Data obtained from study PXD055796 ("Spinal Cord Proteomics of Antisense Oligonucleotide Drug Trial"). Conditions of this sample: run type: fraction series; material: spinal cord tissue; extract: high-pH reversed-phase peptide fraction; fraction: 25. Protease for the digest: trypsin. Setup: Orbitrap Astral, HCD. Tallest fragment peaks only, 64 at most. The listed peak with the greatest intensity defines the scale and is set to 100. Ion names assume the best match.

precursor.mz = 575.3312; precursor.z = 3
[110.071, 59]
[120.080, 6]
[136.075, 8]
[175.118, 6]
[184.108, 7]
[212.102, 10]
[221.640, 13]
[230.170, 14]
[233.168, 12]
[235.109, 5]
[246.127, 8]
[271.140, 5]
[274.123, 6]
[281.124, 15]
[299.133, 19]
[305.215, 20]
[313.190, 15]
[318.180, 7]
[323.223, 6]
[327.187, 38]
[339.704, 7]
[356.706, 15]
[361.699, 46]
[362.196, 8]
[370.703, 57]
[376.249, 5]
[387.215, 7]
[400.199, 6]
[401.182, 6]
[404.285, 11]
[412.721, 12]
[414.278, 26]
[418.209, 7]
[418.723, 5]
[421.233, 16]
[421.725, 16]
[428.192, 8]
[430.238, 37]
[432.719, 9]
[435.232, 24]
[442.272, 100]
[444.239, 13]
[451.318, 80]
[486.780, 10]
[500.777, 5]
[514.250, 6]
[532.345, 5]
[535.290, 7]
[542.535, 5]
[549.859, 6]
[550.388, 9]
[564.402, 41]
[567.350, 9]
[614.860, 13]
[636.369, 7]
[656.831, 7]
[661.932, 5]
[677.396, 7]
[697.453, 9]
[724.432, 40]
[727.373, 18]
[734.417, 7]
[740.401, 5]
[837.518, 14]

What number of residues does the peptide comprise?
Residue count: 9.

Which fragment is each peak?
  451.318 y1
  564.402 y2
  724.432 y3
  837.518 y4
  442.272 b1
  221.640 b1(2+)
  327.187 b3(2+)
  740.401 b4
  370.703 b4(2+)
  444.239 b5(2+)
  500.777 b6(2+)
  318.180 b3-18(2+)
  361.699 b4-18(2+)
  435.232 b5-18(2+)
  414.278 a1
  184.108 internal-PN-28
  212.102 internal-PN
  235.109 internal-SF
  246.127 internal-IC[+57.0215]-28
  274.123 internal-IC[+57.0215]
  281.124 internal-PNS-18
  299.133 internal-PNS
  110.071 Imm-H
  120.080 Imm-F
  305.215 cleaved tag

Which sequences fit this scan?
{"[+304.2071]-HPNSFIC[+57.0215]LK[+304.2071]": "firm, 99%"}